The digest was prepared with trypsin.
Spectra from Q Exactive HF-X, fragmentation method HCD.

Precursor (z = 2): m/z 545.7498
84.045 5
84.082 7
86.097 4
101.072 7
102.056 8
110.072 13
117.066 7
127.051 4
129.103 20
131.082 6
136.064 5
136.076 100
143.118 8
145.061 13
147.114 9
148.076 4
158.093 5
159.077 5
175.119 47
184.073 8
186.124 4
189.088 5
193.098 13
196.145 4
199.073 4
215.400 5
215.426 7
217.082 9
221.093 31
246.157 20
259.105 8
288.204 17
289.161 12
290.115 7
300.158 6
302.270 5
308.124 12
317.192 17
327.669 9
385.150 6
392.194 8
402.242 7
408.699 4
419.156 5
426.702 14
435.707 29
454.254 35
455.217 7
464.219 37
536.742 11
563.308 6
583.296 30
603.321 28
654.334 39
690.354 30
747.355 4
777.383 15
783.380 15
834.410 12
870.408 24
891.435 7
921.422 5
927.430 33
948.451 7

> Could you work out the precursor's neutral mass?
Taking the proton mass 1.00728 off the m/z and then multiplying by 2 gives 1089.485 Da.

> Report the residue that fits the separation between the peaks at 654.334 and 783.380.
The match is glutamate (E): gap 129.046, residue mass 129.043.

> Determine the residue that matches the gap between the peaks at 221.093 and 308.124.
That is a gap of 87.031, so it matches serine (S) (residue mass 87.032).

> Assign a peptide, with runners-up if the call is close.
* YGSEAEHAAR (99%)

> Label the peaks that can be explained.
175.119: y1, 246.157: y2, 317.192: y3, 454.254: y4, 583.296: y5, 654.334: y6, 327.669: y6^2, 783.380: y7, 392.194: y7^2, 870.408: y8, 435.707: y8^2, 927.430: y9, 464.219: y9^2, 221.093: b2, 308.124: b3, 158.093: y1-NH3, 426.702: y8-H2O^2, 455.217: y9-H2O^2, 290.115: b3-H2O, 419.156: b4-H2O, 193.098: a2, 536.742: p-H2O^2, 117.066: GS-CO internal, 127.051: GS-H2O internal, 145.061: GS internal, 189.088: SE-CO internal, 199.073: SE-H2O internal, 217.082: SE internal, 84.045: immonium E-H2O, 102.056: immonium E, 110.072: immonium H, 136.076: immonium Y